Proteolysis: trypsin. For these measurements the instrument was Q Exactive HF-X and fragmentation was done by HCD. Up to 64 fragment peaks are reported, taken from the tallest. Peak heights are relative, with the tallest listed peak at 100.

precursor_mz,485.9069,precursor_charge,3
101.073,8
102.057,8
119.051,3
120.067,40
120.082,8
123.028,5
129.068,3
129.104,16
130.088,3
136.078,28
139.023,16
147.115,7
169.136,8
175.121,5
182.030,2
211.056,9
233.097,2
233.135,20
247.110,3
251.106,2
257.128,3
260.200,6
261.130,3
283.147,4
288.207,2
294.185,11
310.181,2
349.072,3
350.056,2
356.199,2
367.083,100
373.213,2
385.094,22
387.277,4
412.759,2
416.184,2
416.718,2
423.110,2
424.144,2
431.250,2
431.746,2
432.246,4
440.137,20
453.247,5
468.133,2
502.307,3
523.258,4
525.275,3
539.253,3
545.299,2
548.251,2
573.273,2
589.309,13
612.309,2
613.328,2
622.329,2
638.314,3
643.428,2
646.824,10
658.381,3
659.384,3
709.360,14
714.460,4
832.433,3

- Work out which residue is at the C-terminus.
  That is arginine (R).

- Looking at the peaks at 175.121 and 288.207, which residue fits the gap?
  Observed difference: 113.086. Matching residue: leucine or isoleucine (L/I). Residue mass: 113.084.

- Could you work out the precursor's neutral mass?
  1454.699 Da, which is the difference m/z − 1.00728 multiplied by 3.

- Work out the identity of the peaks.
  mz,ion
175.12,y1 +R
288.21,y2 +I
387.28,y3 +V
502.31,y4 +D
589.31,y9^2
646.82,y10^2 +D
638.31,y10-NH3^2
251.11,a2
101.07,Q immonium
102.06,E immonium
120.08,F immonium
136.08,Y immonium

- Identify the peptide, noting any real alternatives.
  YDFREDQDVIR (secure)